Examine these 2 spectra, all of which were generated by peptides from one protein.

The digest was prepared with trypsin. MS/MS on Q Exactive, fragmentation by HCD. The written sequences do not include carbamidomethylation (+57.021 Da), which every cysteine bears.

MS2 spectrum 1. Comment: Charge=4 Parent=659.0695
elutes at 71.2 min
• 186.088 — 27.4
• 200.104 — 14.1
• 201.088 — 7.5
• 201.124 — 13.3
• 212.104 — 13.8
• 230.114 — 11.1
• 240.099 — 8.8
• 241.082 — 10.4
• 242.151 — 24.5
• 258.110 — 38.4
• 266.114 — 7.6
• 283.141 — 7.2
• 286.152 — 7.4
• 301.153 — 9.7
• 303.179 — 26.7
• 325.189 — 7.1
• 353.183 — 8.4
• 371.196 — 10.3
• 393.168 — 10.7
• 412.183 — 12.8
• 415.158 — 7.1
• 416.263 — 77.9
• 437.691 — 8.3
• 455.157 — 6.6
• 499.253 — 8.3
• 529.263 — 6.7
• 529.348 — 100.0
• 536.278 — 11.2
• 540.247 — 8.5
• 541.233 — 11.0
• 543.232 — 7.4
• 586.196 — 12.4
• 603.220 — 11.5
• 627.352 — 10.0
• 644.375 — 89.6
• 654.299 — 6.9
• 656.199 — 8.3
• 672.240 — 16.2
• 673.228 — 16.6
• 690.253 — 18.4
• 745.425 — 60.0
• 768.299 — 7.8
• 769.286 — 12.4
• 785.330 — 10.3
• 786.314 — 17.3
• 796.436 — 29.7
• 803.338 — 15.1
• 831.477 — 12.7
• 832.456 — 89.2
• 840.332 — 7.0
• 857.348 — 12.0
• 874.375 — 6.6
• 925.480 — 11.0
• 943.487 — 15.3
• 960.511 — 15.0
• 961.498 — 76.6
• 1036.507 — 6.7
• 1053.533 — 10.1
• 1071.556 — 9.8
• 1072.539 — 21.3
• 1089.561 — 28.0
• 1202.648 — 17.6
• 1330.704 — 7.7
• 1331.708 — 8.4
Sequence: NANDGMSLAQTAEGALQESTN[Deamidated]ILQR
Probability: 99%
Close rivals: n/a
Fragment ions:
ion	m/z
y4	529.348
y5	644.375
y7	832.456
y3	416.263
y8	961.498
y6	745.425
QE internal	258.110
y9	1089.561
b2	186.088
y2	303.179
LQ internal	242.151
y9-17	1072.539
b7	690.253
y10	1202.648
b8-17	786.314
b7-17	673.228
b7-18	672.240
y8-18	943.487
b8	803.338
AQ internal	200.104
QT-18 internal	212.104
SL internal	201.124
b6-17	586.196
b9-17	857.348
b6	603.220
y9-18^2+	536.278
QT internal	230.114
LQE internal	371.196
b8-18	785.330
y5-17	627.352
y9-18	1071.556
AQT internal	301.153
QE-18 internal	240.099
y12 13C	1331.708
LQE-18 internal	353.183
y12	1330.704
AE internal	201.088
y2-17	286.152
AQT-18 internal	283.141
b4	415.158
b9	874.375
b5-17	455.157

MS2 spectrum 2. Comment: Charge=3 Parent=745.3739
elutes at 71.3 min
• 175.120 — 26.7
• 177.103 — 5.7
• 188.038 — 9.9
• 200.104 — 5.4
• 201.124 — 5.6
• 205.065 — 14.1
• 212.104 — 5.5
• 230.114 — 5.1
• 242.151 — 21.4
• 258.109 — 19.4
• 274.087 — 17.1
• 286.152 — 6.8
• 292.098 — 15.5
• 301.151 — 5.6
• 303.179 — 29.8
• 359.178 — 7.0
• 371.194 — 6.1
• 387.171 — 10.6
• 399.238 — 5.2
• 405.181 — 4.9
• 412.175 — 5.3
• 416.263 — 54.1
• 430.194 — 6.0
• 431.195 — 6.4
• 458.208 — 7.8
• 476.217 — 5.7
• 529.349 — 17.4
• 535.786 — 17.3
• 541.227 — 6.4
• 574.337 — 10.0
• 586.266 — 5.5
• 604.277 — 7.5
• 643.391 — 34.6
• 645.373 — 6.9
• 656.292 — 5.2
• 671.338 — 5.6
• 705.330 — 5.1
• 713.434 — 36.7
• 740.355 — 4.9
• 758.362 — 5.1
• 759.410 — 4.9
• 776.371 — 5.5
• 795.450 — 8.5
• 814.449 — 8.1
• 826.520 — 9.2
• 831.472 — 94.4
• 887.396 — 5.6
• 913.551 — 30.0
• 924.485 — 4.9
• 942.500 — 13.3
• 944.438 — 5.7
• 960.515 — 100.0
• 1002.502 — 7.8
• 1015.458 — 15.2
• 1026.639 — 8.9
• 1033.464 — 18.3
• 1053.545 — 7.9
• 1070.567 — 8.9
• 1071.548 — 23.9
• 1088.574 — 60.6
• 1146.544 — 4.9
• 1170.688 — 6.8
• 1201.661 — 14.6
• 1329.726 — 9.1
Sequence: GM[Oxidation]SLAQTAEGALQESTNILQR
Probability: 99%
Close rivals: n/a
Fragment ions:
ion	m/z
y8	960.515
y7	831.472
y9	1088.574
y3	416.263
y5	643.391
y2	303.179
y1	175.120
y9-17	1071.548
LQ internal	242.151
QE internal	258.109
b11	1033.464
y4	529.349
y9-18^2+	535.786
b3-18	274.087
b3	292.098
b11-18	1015.458
y10	1201.661
b2	205.065
y8-18	942.500
b4-18	387.171
y12	1329.726
y9-18	1070.567
y7-17	814.449
b5-18	458.208
b6	604.277
y2-17	286.152
LQE internal	371.194
QTAE internal	430.194
b5	476.217
AQT internal	301.151
b9-18	887.396
SL internal	201.124
b8	776.371
QT-18 internal	212.104
b6-18	586.266
AQ internal	200.104
y3-17	399.238
QT internal	230.114
b7	705.330
b8-18	758.362
b12	1146.544
b4	405.181

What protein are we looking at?
Flagellin (fliC, Q884Y7, Pseudomonas syringae).

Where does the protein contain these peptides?
NANDGMSLAQTAEGALQESTNILQR (67-91), GMSLAQTAEGALQESTNILQR (71-91).

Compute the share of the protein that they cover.
Sequence coverage is 9% (25 of 282 residues).